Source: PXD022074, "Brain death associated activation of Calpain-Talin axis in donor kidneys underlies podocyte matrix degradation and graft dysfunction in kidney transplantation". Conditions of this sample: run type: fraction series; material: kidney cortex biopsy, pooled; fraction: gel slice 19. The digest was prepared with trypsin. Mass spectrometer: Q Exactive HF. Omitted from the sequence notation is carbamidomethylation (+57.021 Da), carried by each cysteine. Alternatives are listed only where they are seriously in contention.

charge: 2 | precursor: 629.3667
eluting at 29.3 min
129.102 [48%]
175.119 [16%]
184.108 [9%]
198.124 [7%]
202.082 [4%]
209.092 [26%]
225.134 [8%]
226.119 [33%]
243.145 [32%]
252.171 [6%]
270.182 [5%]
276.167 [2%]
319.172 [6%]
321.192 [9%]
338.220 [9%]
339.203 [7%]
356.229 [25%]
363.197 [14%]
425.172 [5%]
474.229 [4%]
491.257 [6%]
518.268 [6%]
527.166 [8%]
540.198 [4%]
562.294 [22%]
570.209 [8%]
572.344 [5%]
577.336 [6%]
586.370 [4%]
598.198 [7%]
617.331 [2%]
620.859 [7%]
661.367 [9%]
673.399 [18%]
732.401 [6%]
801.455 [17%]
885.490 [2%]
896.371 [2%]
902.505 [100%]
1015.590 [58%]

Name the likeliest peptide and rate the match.
1) NKITQSNAILR	99%

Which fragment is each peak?
mz,ion
175.12,y1+ +R
586.37,y5+
673.40,y6+ +S
801.46,y7+ +Q
902.51,y8+ +T
1015.59,y9+ +I
572.34,y10++ +K
243.15,b2+ +NK
356.23,b3+ +I
225.13,b2-H2O+
226.12,b2-NH3+
338.22,b3-H2O+
339.20,b3-NH3+
620.86,p-NH3++
202.08,int SN

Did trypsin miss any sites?
1; cleavage was missed after K2.

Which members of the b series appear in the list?
b2 and b3.